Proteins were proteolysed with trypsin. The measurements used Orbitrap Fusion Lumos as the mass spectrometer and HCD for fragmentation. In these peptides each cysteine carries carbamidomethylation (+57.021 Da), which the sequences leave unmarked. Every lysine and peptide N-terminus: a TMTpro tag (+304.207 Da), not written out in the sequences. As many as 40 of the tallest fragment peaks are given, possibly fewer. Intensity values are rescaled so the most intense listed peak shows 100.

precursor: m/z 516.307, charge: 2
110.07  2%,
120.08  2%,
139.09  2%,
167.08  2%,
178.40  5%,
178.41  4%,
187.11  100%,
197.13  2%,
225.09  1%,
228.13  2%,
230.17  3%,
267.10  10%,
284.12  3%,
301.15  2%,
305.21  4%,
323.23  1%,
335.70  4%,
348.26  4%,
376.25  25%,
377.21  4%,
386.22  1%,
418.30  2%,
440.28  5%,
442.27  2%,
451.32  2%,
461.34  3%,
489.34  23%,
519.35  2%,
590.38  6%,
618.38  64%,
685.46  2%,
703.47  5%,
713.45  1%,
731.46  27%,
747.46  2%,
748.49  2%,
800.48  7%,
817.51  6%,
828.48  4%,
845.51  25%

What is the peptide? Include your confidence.
AIELNPA
P(correct): 0.95

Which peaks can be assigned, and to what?
187.11 y2
301.15 y3
376.25 b1
489.34 b2
618.38 b3
731.46 b4
845.51 b5
284.12 y3-NH3
713.45 b4-H2O
828.48 b5-NH3
348.26 a1
461.34 a2
590.38 a3
703.47 a4
817.51 a5
228.13 internal LN
305.21 cleaved tag

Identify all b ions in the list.
b1, b2, b3, b4 and b5.

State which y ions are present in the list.
y2 and y3.

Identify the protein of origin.
Small glutamine-rich tetratricopeptide repeat-containing protein alpha (SGTA, O43765), residues 117 to 123.